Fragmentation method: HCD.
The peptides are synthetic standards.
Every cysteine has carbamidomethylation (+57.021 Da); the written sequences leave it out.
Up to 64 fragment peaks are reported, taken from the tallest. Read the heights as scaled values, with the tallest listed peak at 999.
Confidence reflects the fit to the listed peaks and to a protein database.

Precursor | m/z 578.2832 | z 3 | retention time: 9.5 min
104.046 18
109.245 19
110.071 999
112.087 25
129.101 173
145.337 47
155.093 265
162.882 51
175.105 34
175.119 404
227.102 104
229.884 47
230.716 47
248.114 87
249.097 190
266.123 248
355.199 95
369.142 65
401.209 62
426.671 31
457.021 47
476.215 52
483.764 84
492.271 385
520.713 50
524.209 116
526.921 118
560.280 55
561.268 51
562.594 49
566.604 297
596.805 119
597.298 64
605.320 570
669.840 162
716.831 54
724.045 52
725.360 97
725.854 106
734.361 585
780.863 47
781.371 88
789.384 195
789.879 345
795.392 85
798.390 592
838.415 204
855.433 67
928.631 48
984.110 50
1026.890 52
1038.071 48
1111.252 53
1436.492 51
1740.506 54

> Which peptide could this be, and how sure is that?
HQEEPEKPSRNPER
Certainty: 99%
Other contenders: n/a

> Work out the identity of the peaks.
110.071 imm. H; 112.087 imm. R-NH3; 175.119 y_1+; 227.102 int(EP); 248.114 b_2-H2O+; 249.097 b_2-NH3+; 266.123 b_2+; 355.199 int(PEK); 401.209 y_3+; 483.764 y_8-NH3++; 492.271 y_8++; 524.209 b_4+; 596.805 y_10-NH3++; 605.320 y_10++; 669.840 y_11++; 725.360 y_12-H2O++; 725.854 y_12-NH3++; 734.361 y_12++; 789.384 y_13-H2O++; 789.879 y_13-NH3++; 798.390 y_13++; 838.415 y_7-NH3+; 855.433 y_7+

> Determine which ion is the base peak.
The peak at m/z 110.071 belongs to imm. H, i.e. the immonium ion of histidine.

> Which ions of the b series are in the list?
b2 and b4.

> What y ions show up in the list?
y1, y3, y7, y8, y10, y11, y12 and y13.